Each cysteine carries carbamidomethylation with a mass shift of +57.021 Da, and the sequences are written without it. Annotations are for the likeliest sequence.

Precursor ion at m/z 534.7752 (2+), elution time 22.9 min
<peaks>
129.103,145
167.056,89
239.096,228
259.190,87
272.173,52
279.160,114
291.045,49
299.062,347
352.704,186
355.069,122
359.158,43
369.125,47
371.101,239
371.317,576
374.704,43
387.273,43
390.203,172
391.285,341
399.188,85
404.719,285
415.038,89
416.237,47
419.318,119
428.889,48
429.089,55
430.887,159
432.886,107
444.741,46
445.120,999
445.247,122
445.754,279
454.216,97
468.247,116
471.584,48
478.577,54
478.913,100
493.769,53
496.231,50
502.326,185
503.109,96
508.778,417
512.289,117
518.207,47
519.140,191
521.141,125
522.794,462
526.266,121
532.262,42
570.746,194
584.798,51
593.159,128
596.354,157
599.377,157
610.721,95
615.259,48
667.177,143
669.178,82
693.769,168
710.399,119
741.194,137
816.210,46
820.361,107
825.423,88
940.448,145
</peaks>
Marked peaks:
272.17,y2
359.16,b3
399.19,b7++
526.27,prec-NH3++
596.35,y5
710.40,y6
825.42,y7
940.45,y8
Interpretation: KDDNPNLPR 0.85
Modifications: none | Monoisotopic mass: 1067.5360 Da | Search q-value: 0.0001 | Organism: Homo sapiens | Peptide ends: one end was not made by the enzyme | Order not fixed by the main ion series: P5-L7, P8-R9

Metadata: The sample was taken from Homo sapiens. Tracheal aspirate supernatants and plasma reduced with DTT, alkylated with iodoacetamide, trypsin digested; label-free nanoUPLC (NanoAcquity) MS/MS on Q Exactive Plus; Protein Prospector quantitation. Conditions of this sample: material: tracheal aspirate; clinical group: intubated premature infant with lung injury. Proteins were subjected to digestion with trypsin. The spectra were recorded with HCD fragmentation.